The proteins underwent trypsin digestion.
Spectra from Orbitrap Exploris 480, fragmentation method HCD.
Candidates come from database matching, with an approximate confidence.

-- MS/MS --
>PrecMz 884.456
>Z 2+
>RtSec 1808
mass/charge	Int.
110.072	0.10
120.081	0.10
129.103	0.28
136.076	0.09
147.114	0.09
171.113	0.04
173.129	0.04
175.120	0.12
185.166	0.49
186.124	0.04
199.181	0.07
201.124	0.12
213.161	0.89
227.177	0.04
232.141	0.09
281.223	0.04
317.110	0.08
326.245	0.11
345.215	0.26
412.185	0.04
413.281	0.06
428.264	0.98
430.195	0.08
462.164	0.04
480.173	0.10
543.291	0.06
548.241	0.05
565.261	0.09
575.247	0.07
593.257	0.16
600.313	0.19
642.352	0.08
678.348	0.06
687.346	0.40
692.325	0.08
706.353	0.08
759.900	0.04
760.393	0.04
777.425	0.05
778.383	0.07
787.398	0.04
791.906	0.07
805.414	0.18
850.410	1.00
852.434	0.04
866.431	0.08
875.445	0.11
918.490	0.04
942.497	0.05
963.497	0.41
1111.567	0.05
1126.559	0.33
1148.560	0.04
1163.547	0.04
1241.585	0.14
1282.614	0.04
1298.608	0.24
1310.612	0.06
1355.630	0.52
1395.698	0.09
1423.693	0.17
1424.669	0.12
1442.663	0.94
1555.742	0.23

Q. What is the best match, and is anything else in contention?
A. VLISGGDYIYSGDPVGR (confidence 0.99)

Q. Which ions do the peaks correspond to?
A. immonium Y (136.076); int IS-CO (173.129); y1 (175.120); a2 (185.166); int LI-CO (199.181); int IS (201.124); b2 (213.161); int LI (227.177); y2 (232.141); int SGGD (317.110); b3 (326.245); b4 (413.281); y4 (428.264); y5 (543.291); y6 (600.313); b7 (642.352); y7 (687.346); y15^2+ (778.383); b8-H2O (787.398); b8 (805.414); y8 (850.410); p-H2O^2+ (875.445); b9 (918.490); y9 (963.497); y10 (1126.559); y11 (1241.585); y12 (1298.608); y13 (1355.630); y14 (1442.663); y15 (1555.742)

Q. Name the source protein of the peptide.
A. Putative glutamine transport system permease protein GlnP (DVU_0967, Q72DG2, Nitratidesulfovibrio vulgaris), residues 102 to 118.

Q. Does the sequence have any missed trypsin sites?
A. No, none.